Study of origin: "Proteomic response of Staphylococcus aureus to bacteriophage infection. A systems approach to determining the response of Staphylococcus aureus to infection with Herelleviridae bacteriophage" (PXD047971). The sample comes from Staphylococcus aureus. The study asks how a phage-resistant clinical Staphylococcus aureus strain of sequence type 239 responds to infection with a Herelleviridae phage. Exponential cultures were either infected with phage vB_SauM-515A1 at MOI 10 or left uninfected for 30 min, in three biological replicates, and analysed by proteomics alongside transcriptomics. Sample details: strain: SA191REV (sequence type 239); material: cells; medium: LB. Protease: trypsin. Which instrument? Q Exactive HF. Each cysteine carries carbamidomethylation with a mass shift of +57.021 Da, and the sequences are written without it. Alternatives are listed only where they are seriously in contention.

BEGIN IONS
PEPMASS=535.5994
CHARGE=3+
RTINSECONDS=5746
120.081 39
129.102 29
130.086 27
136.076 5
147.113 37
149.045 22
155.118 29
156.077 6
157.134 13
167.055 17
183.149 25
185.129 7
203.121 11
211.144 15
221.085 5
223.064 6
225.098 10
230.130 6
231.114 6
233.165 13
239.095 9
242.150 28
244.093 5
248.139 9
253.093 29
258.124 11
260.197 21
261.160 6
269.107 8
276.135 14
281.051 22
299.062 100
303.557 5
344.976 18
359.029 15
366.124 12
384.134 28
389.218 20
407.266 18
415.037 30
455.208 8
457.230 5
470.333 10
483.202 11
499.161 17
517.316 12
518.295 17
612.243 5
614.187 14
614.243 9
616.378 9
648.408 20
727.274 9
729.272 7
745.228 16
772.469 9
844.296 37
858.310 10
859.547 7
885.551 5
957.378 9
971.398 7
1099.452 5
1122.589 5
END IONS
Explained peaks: y1 +K at 147.113, y2 +I at 260.197, y3 +F at 407.266, y5 +IQ at 648.408, y9 at 1122.589, b2 +VM at 231.114, b4 +DH at 483.202, b5 +M at 614.243, b6 +D at 729.272, b7 +D at 844.296, b8 +I at 957.378, y1-H2O at 129.102, y1-NH3 at 130.086, y4-H2O at 517.316, y4-NH3 at 518.295, a2 at 203.121, a4 at 455.208, int(MDH) at 384.134, int(IQF) at 389.218, int(DDII) at 457.230, int(DHMD) at 499.161, Imm-F at 120.081
First choice: VMDHMDDIIQFIK
Probability correct: 99%
Mass error: +1.6 ppm; Intensity explained: 39%; Bond coverage: 9 of 12; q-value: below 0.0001; Source protein: Cysteine--tRNA ligase (cysS, Q932G0); Residues: 114-126; Measured neutral mass: 1603.776 Da